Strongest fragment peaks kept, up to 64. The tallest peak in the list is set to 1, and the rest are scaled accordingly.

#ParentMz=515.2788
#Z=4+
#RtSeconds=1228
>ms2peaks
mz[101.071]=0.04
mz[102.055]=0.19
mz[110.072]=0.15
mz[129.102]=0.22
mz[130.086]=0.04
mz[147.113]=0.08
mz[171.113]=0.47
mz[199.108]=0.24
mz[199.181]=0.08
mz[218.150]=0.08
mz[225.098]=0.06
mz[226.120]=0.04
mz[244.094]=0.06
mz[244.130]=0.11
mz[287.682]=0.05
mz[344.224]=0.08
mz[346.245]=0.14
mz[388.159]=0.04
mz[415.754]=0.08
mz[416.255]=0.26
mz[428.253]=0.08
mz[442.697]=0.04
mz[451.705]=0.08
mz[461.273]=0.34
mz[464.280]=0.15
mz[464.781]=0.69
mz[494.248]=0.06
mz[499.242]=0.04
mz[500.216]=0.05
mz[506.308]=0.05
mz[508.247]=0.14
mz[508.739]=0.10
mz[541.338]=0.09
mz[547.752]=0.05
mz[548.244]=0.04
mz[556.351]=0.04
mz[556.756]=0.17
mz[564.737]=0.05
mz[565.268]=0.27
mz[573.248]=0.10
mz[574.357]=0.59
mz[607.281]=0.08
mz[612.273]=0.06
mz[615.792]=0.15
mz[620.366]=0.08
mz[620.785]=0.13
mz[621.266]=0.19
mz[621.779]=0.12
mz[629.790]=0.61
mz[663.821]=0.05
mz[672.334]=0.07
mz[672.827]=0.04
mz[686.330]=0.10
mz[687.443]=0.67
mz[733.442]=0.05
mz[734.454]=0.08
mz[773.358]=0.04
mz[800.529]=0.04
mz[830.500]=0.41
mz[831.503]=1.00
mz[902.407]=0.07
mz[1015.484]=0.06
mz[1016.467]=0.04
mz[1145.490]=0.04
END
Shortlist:
1. HSYKQEEINEILIDKAK (0.99)
Formula: C91H148N24O30; Calculated monoisotopic mass: 2057.0793 Da; Bonds covered: 13 of 16; Measured neutral mass: 2057.086 Da
Peak identities: 101.071 is imm(Q) | 102.055 is imm(E) | 110.072 is imm(H) | 129.102 is y1-H2O | 130.086 is y1-NH3 | 147.113 is y1 | 218.150 is y2 | 225.098 is b2 | 244.094 is NE internal | 244.130 is DK internal | 287.682 is y5++ | 344.224 is y6++ | 346.245 is y3 | 388.159 is b3 | 428.253 is IDKA internal | 442.697 is b7-H2O++ | 451.705 is b7++ | 461.273 is y4 | 499.242 is b8-H2O++ | 508.247 is b8++ | 556.351 is y5-H2O | 556.756 is b9-NH3++ | 565.268 is b9++ | 574.357 is y5 | 620.785 is b10-H2O++ | 629.790 is b10++ | 686.330 is b11++ | 687.443 is y6 | 773.358 is b6 | 800.529 is y7 | 902.407 is b7 | 1015.484 is b8

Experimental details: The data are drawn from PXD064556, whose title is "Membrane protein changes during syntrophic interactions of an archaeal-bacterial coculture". The study's record names Nitratidesulfovibrio vulgaris str. Hildenborough and Methanococcus maripaludis S2. Sample details: treatment: monoculture; material: whole cells; medium: CCMA medium, anaerobic, 37 °C; time: stationary phase. Digestion protease: trypsin. Instrument and fragmentation method: Orbitrap Exploris 480, HCD.